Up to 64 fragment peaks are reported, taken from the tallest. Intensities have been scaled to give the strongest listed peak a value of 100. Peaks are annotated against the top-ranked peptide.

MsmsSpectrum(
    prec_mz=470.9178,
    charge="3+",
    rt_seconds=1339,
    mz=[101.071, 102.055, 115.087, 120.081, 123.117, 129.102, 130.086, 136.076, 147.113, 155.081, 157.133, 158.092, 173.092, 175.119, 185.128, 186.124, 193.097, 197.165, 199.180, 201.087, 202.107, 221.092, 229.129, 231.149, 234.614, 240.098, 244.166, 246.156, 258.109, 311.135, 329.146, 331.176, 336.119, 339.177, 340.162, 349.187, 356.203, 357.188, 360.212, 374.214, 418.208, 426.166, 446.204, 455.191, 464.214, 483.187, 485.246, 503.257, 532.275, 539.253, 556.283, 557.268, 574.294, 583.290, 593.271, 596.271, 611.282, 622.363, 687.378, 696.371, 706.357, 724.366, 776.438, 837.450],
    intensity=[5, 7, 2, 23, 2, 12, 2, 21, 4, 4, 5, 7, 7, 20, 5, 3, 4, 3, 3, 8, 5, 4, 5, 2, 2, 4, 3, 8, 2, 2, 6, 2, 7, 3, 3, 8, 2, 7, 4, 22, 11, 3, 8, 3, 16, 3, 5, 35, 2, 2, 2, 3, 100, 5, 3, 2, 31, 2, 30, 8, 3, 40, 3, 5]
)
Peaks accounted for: imm. Q (101.071) | imm. E (102.055) | imm. F (120.081) | imm. Y (136.076) | internal IA-CO (157.133) | y_1-NH3 (158.092) | internal AE-CO (173.092) | y_1 (175.119) | internal IA (185.128) | b_2 (186.124) | internal GY-CO (193.097) | internal AE (201.087) | internal GY (221.092) | y_2-NH3 (229.129) | internal EQ-H2O (240.098) | y_2 (246.156) | internal EQ (258.109) | internal AEQ-H2O (311.135) | internal AEQ (329.146) | b_3-H2O (331.176) | internal GYD (336.119) | b_3 (349.187) | y_3-H2O (356.203) | y_3-NH3 (357.188) | y_3 (374.214) | internal YDF (426.166) | b_4-H2O (446.204) | b_4 (464.214) | internal GYDF (483.187) | y_4-H2O (485.246) | y_4 (503.257) | internal YDFL (539.253) | y_5-H2O (556.283) | y_5-NH3 (557.268) | y_5 (574.294) | a_5 (583.290) | b_5-H2O (593.271) | b_5 (611.282) | y_6 (687.378) | a_6 (696.371) | b_6-H2O (706.357) | b_6 (724.366) | b_7 (837.450)
Peptide: KGYDFLIAEQAR
Posterior probability: 99%
Molecular formula: C64H99N17O19
Monoisotopic mass: 1409.7303 Da
Bond coverage: 10 of 11
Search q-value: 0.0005
Neutral mass: 1409.732 Da
Stretches of unproven order: K1-G2

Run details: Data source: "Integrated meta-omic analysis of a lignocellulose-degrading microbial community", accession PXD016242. Recorded for this sample: organism: SEM1b microbial consortium (Ruminiclostridium thermocellum, Coprothermobacter proteolyticus, Methanothermobacter thermautotrophicus and others); material: cells from culture; medium: spruce cellulose medium; time: 13 h. Cleavage enzyme: trypsin. Precursors were fragmented using HCD; instrument: Q Exactive.